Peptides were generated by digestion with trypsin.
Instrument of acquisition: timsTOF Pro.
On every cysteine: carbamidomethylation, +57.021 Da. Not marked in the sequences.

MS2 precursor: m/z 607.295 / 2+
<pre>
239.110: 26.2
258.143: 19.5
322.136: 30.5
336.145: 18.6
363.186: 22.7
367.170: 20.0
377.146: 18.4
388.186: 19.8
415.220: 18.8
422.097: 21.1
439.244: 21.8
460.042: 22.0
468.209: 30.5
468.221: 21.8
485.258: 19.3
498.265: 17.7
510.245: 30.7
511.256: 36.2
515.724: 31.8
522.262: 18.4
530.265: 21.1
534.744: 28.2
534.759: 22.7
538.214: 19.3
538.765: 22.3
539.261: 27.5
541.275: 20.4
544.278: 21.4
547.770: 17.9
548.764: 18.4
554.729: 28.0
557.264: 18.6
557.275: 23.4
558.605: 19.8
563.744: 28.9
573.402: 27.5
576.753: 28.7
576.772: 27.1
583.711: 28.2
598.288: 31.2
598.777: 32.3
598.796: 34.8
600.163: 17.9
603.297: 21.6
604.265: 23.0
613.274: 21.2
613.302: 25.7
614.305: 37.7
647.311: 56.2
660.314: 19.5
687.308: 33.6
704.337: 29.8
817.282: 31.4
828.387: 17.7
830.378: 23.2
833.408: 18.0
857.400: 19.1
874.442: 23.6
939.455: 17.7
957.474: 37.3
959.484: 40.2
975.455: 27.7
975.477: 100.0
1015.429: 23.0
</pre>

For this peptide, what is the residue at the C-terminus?
It is lysine (K).

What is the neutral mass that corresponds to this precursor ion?
1212.575 Da, the result of (m/z minus 1.00728) times 2.

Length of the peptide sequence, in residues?
10 amino acid residues.

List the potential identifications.
THTQVHFSEK
Assignment confidence: 0.99

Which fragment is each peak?
- 239.110: b2
- 258.143: y2-18
- 363.186: y3
- 367.170: internal-HTQ
- 468.221: b4
- 510.245: y4
- 547.770: y9-18^2
- 598.288: precursor-18^2
- 598.796: precursor-17^2
- 647.311: y5
- 687.308: b6-17
- 704.337: b6
- 833.408: b7-18
- 857.400: y7-17
- 874.442: y7
- 957.474: y8-18
- 975.477: y8

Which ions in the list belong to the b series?
b2, b4 and b6.

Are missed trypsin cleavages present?
No.